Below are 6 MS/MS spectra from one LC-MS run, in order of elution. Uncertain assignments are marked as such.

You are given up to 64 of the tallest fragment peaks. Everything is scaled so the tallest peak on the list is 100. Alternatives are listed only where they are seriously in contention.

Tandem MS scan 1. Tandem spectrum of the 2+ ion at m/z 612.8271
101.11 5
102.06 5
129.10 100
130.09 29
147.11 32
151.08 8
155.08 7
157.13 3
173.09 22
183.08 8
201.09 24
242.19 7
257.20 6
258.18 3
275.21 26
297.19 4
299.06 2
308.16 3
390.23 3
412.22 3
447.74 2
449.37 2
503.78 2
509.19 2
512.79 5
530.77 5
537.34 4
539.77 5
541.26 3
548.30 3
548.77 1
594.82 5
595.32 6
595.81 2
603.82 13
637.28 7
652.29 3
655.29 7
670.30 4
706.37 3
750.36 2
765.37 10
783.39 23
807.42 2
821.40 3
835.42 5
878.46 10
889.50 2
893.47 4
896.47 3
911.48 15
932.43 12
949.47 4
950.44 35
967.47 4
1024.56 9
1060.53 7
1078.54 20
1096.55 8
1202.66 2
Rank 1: EALKLEEDKK, carrying a sodium ion in place of a proton (+21.982 Da) at an undetermined site - 0.90
Organism: Equus caballus; Observed mass: 1223.640 Da
Fragment matches:
101.11 5 K immonium
102.06 5 a(1)
129.10 100 y(1)-H2O
130.09 29 y(1)-NH3
147.11 32 y(1)
151.08 8 ?
155.08 7 ?
157.13 3 ?
173.09 22 a(2)
183.08 8 b(2)-H2O
201.09 24 b(2)
242.19 7 int. LK
257.20 6 y(2)-H2O
258.18 3 y(2)-NH3
275.21 26 y(2)
297.19 4 ?
299.06 2 ?
308.16 3 ?
390.23 3 y(3)
412.22 3 ?
447.74 2 ?
449.37 2 ?
503.78 2 y(8)-H2O^2
509.19 2 int. LEE[Cation:Na]D
512.79 5 y(8)^2
530.77 5 b(9)-H2O^2
537.34 4 b(5)-H2O
539.77 5 b(9)^2
541.26 3 y(4)
548.30 3 y(9)^2
548.77 1 ?
594.82 5 ?
595.32 6 ?
595.81 2 ?
603.82 13 prec-H2O^2
637.28 7 ?
652.29 3 y(5)-H2O
655.29 7 ?
670.30 4 y(5)
706.37 3 ?
750.36 2 ?
765.37 10 y(6)-H2O
783.39 23 y(6)
807.42 2 a(7)
821.40 3 ?
835.42 5 b(7)
878.46 10 ?
889.50 2 ?
893.47 4 y(7)-H2O
896.47 3 ?
911.48 15 y(7)
932.43 12 b(8)-H2O
949.47 4 ?
950.44 35 b(8)
967.47 4 ?
1024.56 9 y(8)
1060.53 7 b(9)-H2O
1078.54 20 b(9)
1096.55 8 ?
1202.66 2 ?

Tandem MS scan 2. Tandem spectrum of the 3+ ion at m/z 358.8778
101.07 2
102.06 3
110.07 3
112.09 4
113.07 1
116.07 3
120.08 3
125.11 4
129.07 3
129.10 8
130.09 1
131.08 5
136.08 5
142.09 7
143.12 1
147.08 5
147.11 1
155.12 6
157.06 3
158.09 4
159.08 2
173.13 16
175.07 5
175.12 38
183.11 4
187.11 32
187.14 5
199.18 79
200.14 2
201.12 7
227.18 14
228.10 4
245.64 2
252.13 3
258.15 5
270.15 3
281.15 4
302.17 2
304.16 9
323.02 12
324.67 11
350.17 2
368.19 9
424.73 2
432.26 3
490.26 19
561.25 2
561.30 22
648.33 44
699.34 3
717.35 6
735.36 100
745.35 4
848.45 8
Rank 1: ILLSSAK[Carboxymethyl]ER - 0.75
Observed mass: 1073.612 Da
Fragment matches:
101.07 2 ?
102.06 3 E immonium
110.07 3 ?
112.09 4 R-NH3 immonium
113.07 1 ?
116.07 3 ?
120.08 3 ?
125.11 4 ?
129.07 3 ?
129.10 8 ?
130.09 1 ?
131.08 5 int. SA-CO
136.08 5 ?
142.09 7 ?
143.12 1 ?
147.08 5 int. SS-CO
147.11 1 ?
155.12 6 ?
157.06 3 int. SS-H2O
158.09 4 y(1)-NH3
159.08 2 int. SA
173.13 16 int. LS-CO
175.07 5 int. SS
175.12 38 y(1)
183.11 4 int. LS-H2O
187.11 32 ?
187.14 5 ?
199.18 79 a(2)
200.14 2 ?
201.12 7 int. LS
227.18 14 b(2)
228.10 4 ?
245.64 2 y(3)^2
252.13 3 ?
258.15 5 int. AK[Carboxymethyl]
270.15 3 ?
281.15 4 y(4)^2
302.17 2 ?
304.16 9 y(2)
323.02 12 ?
324.67 11 y(5)^2
350.17 2 ?
368.19 9 y(6)^2
424.73 2 y(7)^2
432.26 3 ?
490.26 19 y(3)
561.25 2 ?
561.30 22 y(4)
648.33 44 y(5)
699.34 3 ?
717.35 6 y(6)-H2O
735.36 100 y(6)
745.35 4 ?
848.45 8 y(7)

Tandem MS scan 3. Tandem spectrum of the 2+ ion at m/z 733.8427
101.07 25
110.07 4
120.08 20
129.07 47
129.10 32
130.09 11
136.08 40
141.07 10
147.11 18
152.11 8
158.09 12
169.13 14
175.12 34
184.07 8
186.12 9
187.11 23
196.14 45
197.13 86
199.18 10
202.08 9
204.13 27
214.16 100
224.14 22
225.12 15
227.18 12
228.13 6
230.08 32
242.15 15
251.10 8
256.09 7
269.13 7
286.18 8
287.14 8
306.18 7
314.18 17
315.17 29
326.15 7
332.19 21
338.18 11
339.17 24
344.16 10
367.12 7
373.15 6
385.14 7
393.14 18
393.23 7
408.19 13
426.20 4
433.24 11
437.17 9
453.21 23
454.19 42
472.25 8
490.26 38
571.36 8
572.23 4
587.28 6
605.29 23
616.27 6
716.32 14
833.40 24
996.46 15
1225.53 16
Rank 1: QINDYVEN[Deamidated]GTQGK - 0.99
Theoretical neutral mass: 1465.6685 Da; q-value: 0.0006; Observed mass: 1465.671 Da; Residues whose order the peaks leave open: Q1-I2, N3-D4, V6-E7
Fragment matches:
101.07 25 a(1)
110.07 4 ?
120.08 20 ?
129.07 47 ?
129.10 32 y(1)-H2O
130.09 11 y(1)-NH3
136.08 40 Y immonium
141.07 10 ?
147.11 18 y(1)
152.11 8 ?
158.09 12 ?
169.13 14 ?
175.12 34 ?
184.07 8 ?
186.12 9 y(2)-H2O
187.11 23 y(2)-NH3
196.14 45 ?
197.13 86 ?
199.18 10 ?
202.08 9 int. ND-CO
204.13 27 y(2)
214.16 100 a(2)
224.14 22 b(2)-H2O
225.12 15 b(2)-NH3
227.18 12 ?
228.13 6 int. IN
230.08 32 int. ND
242.15 15 b(2)
251.10 8 ?
256.09 7 ?
269.13 7 int. GTQ-H2O
286.18 8 ?
287.14 8 int. GTQ
306.18 7 ?
314.18 17 y(3)-H2O
315.17 29 y(3)-NH3
326.15 7 ?
332.19 21 y(3)
338.18 11 b(3)-H2O
339.17 24 b(3)-NH3
344.16 10 int. GTQG
367.12 7 ?
373.15 6 ?
385.14 7 ?
393.14 18 int. NDY
393.23 7 ?
408.19 13 ?
426.20 4 ?
433.24 11 y(4)
437.17 9 ?
453.21 23 b(4)-H2O
454.19 42 b(4)-NH3
472.25 8 y(5)-H2O
490.26 38 y(5)
571.36 8 ?
572.23 4 ?
587.28 6 y(6)-H2O
605.29 23 y(6)
616.27 6 b(5)-H2O
716.32 14 b(6)-NH3
833.40 24 y(8)
996.46 15 y(9)
1225.53 16 y(11)

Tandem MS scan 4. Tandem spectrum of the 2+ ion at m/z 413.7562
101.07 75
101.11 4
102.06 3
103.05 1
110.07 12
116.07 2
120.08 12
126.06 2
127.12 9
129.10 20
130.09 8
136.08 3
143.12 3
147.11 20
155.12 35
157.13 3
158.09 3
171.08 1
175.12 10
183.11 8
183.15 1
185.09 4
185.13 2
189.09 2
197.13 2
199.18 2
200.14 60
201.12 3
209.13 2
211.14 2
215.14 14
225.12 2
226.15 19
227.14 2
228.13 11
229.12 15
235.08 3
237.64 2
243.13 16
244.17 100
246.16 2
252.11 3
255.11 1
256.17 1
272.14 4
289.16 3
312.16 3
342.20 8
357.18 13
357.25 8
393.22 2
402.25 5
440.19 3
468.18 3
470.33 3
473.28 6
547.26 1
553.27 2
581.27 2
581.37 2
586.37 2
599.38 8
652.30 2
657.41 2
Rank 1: [Carbamidomethyl]-AVEIIPK - 0.75
Observed mass: 825.498 Da
Fragment matches:
101.07 75 a(1)
101.11 4 K immonium
102.06 3 E immonium
103.05 1 ?
110.07 12 ?
116.07 2 ?
120.08 12 ?
126.06 2 ?
127.12 9 ?
129.10 20 y(1)-H2O
130.09 8 y(1)-NH3
136.08 3 ?
143.12 3 ?
147.11 20 y(1)
155.12 35 ?
157.13 3 ?
158.09 3 ?
171.08 1 ?
175.12 10 ?
183.11 8 ?
183.15 1 int. IP-CO
185.09 4 ?
185.13 2 ?
189.09 2 ?
197.13 2 ?
199.18 2 ?
200.14 60 a(2)
201.12 3 int. VE-CO
209.13 2 ?
211.14 2 int. IP
215.14 14 int. EI-CO
225.12 2 int. EI-H2O
226.15 19 y(2)-H2O
227.14 2 y(2)-NH3
228.13 11 b(2)
229.12 15 int. VE
235.08 3 ?
237.64 2 ?
243.13 16 int. EI
244.17 100 y(2)
246.16 2 ?
252.11 3 ?
255.11 1 ?
256.17 1 ?
272.14 4 ?
289.16 3 ?
312.16 3 ?
342.20 8 int. VEI
357.18 13 b(3)
357.25 8 y(3)
393.22 2 ?
402.25 5 ?
440.19 3 ?
468.18 3 ?
470.33 3 y(4)
473.28 6 ?
547.26 1 ?
553.27 2 ?
581.27 2 ?
581.37 2 y(5)-H2O
586.37 2 ?
599.38 8 y(5)
652.30 2 ?
657.41 2 ?

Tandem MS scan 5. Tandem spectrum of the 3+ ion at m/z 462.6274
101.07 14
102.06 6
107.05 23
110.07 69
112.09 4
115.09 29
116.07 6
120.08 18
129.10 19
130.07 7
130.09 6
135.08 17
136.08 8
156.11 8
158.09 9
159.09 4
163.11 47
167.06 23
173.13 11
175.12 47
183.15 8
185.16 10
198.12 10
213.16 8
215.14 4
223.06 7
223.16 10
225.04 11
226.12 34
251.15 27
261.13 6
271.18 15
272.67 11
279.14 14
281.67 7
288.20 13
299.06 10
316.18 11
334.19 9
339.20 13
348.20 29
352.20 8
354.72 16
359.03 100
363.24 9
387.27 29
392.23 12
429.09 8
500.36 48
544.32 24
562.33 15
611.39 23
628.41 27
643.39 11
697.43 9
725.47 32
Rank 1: PIHLTVPQLVLR - 0.99
Theoretical neutral mass: 1384.8555 Da; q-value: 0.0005; Organism: Equus caballus; Observed mass: 1384.860 Da; Residues whose order the peaks leave open: P1-H3, L4-T5
Fragment matches:
101.07 14 Q immonium
102.06 6 ?
107.05 23 ?
110.07 69 H immonium
112.09 4 R-NH3 immonium
115.09 29 ?
116.07 6 ?
120.08 18 ?
129.10 19 ?
130.07 7 ?
130.09 6 ?
135.08 17 ?
136.08 8 ?
156.11 8 ?
158.09 9 y(1)-NH3
159.09 4 ?
163.11 47 ?
167.06 23 ?
173.13 11 ?
175.12 47 y(1)
183.15 8 a(2)
185.16 10 int. LV-CO
198.12 10 int. PQ-CO
213.16 8 int. LV
215.14 4 int. LT
223.06 7 ?
223.16 10 int. IH-CO
225.04 11 ?
226.12 34 int. PQ
251.15 27 int. IH
261.13 6 ?
271.18 15 y(2)-NH3
272.67 11 b(5)-H2O^2
279.14 14 ?
281.67 7 b(5)^2
288.20 13 y(2)
299.06 10 ?
316.18 11 ?
334.19 9 int. HLT-H2O
339.20 13 int. PQL
348.20 29 b(3)
352.20 8 int. HLT
354.72 16 y(6)-NH3^2
359.03 100 ?
363.24 9 y(6)^2
387.27 29 y(3)
392.23 12 ?
429.09 8 ?
500.36 48 y(4)
544.32 24 b(5)-H2O
562.33 15 b(5)
611.39 23 y(5)-NH3
628.41 27 y(5)
643.39 11 b(6)-H2O
697.43 9 ?
725.47 32 y(6)

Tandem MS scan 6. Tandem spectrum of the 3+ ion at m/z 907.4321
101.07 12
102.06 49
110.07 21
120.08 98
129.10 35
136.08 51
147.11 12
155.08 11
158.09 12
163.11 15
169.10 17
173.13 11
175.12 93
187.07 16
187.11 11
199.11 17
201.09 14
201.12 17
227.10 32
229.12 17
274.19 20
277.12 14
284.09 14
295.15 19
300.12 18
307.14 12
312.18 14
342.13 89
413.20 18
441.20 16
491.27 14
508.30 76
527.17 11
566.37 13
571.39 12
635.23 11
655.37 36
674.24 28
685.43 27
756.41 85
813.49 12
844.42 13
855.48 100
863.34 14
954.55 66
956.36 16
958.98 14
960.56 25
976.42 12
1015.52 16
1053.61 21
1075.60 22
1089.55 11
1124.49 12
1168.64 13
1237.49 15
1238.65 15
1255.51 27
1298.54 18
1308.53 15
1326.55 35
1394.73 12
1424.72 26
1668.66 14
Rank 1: EGDDQFLEVAEAPEDVVVTFPVHR, carrying a sodium ion in place of a proton (+21.982 Da) at an undetermined site - 0.90
Organism: Equus caballus; Observed mass: 2719.274 Da
Fragment matches:
101.07 12 Q immonium
102.06 49 a(1)
110.07 21 H immonium
120.08 98 F immonium
129.10 35 ?
136.08 51 ?
147.11 12 ?
155.08 11 ?
158.09 12 y(1)-NH3
163.11 15 ?
169.10 17 int. AP
173.13 11 int. VT-CO
175.12 93 y(1)
187.07 16 b(2)
187.11 11 ?
199.11 17 int. PE-CO
201.09 14 int. AE
201.12 17 int. VT
227.10 32 int. PE
229.12 17 int. EV
274.19 20 ?
277.12 14 ?
284.09 14 ?
295.15 19 y(2)-NH3
300.12 18 ?
307.14 12 ?
312.18 14 y(2)
342.13 89 int. PED
413.20 18 ?
441.20 16 int. PEDV
491.27 14 y(4)-NH3
508.30 76 y(4)
527.17 11 ?
566.37 13 ?
571.39 12 ?
635.23 11 ?
655.37 36 y(5)
674.24 28 ?
685.43 27 ?
756.41 85 y(6)
813.49 12 ?
844.42 13 ?
855.48 100 y(7)
863.34 14 ?
954.55 66 y(8)
956.36 16 b(8)
958.98 14 ?
960.56 25 ?
976.42 12 ?
1015.52 16 ?
1053.61 21 y(9)
1075.60 22 ?
1089.55 11 ?
1124.49 12 ?
1168.64 13 y(10)
1237.49 15 b(11)-H2O
1238.65 15 ?
1255.51 27 b(11)
1298.54 18 a(12)
1308.53 15 b(12)-H2O
1326.55 35 b(12)
1394.73 12 ?
1424.72 26 ?
1668.66 14 ?

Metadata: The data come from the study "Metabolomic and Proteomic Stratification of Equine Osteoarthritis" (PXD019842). Source species: Equus caballus. Synovial fluid from horses with varying osteoarthritis severity was analysed by label-free proteomics, both native and after ProteoMiner depletion. The study aims to find protein markers that stratify osteoarthritis severity. Synovial fluid treated with hyaluronidase and filtered; native or ProteoMiner-depleted; trypsin (plus Lys-C for depleted) digestion; nanoLC Q Exactive, 60, 90 or 120 min gradients. Conditions of this sample: material: synovial fluid; extract: native (no depletion). Proteolysis: trypsin. Acquired on Q Exactive.